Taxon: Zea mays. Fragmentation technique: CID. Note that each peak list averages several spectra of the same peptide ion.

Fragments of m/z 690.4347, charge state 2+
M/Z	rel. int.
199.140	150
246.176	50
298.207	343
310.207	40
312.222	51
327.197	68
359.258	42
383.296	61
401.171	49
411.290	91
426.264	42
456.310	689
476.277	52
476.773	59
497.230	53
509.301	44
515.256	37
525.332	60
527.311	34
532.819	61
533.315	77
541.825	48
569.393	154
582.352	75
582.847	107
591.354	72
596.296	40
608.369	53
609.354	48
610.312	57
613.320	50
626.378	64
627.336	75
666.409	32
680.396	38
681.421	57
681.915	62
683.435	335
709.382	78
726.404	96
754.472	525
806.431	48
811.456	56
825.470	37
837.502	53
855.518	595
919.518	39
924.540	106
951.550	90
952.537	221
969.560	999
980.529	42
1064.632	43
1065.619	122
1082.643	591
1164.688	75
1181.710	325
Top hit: VVVLNTANLPLVK
ID confidence: near certain, 99%
Could also be: none
Bonds covered: 10 of 12
Order not shown by the fragments: V12-K13
Peak identities: 199.140 is b2 | 246.176 is y2 | 298.207 is b3 | 310.207 is internal PLV | 312.222 is internal VVL | 327.197 is internal VLN | 359.258 is y3 | 383.296 is a4 | 401.171 is internal NTAN | 411.290 is b4 | 426.264 is internal VVLN | 456.310 is y4 | 476.277 is y9-H2O(2+) | 476.773 is y9-NH3(2+) | 525.332 is b5 | 532.819 is y10-H2O(2+) | 533.315 is y10-NH3(2+) | 541.825 is y10(2+) | 569.393 is y5 | 582.352 is y11-H2O(2+) | 582.847 is y11-NH3(2+) | 591.354 is y11(2+) | 608.369 is b6-H2O | 609.354 is b6-NH3 | 626.378 is b6 | 666.409 is y6-NH3 | 681.421 is precursor-H2O(2+) | 681.915 is precursor-NH3(2+) | 683.435 is y6 | 754.472 is y7 | 811.456 is b8 | 837.502 is y8-H2O | 855.518 is y8 | 924.540 is b9 | 951.550 is y9-H2O | 952.537 is y9-NH3 | 969.560 is y9 | 1064.632 is y10-H2O | 1065.619 is y10-NH3 | 1082.643 is y10 | 1164.688 is y11-NH3 | 1181.710 is y11